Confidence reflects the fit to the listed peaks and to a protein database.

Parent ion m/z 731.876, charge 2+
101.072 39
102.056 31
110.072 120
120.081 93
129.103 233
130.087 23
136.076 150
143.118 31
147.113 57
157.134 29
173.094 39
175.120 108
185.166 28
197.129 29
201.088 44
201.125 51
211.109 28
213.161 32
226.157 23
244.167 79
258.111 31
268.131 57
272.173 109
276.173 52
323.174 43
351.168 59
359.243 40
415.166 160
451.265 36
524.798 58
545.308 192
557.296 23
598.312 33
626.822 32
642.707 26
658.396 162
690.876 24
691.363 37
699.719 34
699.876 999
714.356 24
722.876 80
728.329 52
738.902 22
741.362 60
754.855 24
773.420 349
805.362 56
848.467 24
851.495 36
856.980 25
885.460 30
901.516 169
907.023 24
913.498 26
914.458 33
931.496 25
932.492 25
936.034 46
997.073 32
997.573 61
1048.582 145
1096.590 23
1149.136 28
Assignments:
- 102.056: E immonium
- 120.081: F immonium
- 175.120: y1
- 211.109: b2
- 258.111: internal GEA
- 268.131: b3
- 351.168: b4-CH4SO
- 359.243: y3
- 415.166: b4
- 451.265: y8^2
- 524.798: y9^2
- 545.308: y5
- 598.312: y10^2
- 626.822: y11^2
- 658.396: y6
- 699.876: p-CH4SO^2
- 722.876: p-H2O^2
- 741.362: b7-CH4SO
- 773.420: y7
- 805.362: b7
- 901.516: y8
- 1048.582: y9
Ranking:
#1 IN(-17.03)GM(+15.99)FKDIGEALR (0.75)
Neutral mass: 1461.737 Da

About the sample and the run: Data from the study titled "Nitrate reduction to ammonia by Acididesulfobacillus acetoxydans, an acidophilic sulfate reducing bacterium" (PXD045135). Species: Acididesulfobacillus acetoxydans. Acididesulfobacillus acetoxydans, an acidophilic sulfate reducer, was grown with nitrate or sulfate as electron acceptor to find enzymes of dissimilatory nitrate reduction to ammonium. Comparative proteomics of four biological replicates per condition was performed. Sample conditions: strain: DSM 29876; material: cells; medium: anoxic basal medium with glycerol and yeast extract; time: mid-exponential phase; treatment: nitrate as electron acceptor (20 mM nitrate). Proteins were proteolysed with trypsin. These are HCD spectra acquired on Orbitrap Exploris 480.